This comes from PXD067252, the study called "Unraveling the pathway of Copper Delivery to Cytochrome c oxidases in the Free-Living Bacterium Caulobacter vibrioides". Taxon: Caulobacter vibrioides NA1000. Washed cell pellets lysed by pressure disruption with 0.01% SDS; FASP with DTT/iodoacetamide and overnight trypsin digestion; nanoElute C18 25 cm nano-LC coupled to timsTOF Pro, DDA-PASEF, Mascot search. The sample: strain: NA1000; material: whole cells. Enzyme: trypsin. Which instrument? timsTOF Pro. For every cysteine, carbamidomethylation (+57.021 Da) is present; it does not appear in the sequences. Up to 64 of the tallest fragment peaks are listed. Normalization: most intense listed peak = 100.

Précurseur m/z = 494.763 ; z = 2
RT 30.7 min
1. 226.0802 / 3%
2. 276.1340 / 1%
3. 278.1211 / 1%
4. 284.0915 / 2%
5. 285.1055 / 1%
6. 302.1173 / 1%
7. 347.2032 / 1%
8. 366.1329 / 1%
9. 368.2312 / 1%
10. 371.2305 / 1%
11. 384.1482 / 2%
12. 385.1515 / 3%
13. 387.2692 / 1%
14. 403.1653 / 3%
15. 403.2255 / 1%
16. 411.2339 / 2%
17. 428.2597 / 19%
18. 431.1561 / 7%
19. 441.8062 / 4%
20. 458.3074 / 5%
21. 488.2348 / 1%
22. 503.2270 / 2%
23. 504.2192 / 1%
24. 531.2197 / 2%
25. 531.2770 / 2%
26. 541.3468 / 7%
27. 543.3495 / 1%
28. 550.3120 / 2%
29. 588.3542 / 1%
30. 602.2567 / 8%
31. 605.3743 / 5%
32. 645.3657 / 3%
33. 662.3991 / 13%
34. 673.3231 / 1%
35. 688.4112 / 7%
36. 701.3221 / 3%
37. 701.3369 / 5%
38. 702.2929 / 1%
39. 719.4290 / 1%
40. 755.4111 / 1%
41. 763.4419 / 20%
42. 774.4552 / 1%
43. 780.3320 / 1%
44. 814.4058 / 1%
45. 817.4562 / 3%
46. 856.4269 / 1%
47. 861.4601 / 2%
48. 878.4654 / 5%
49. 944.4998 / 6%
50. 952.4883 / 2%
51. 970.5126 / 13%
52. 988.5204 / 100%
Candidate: QD(-h2o)TGFAVIR (prob. 0.65)
Annotation:
prec 988.52
y7 763.44
y6 662.40
b6 602.26
y4 458.31
y5 605.37
b7 701.32
b2 226.08
y6-NH3 645.37
b5 531.22
b4 384.15
b8 814.41
internal-GFA 276.13
a7 673.32
y3 387.27
y5-NH3 588.35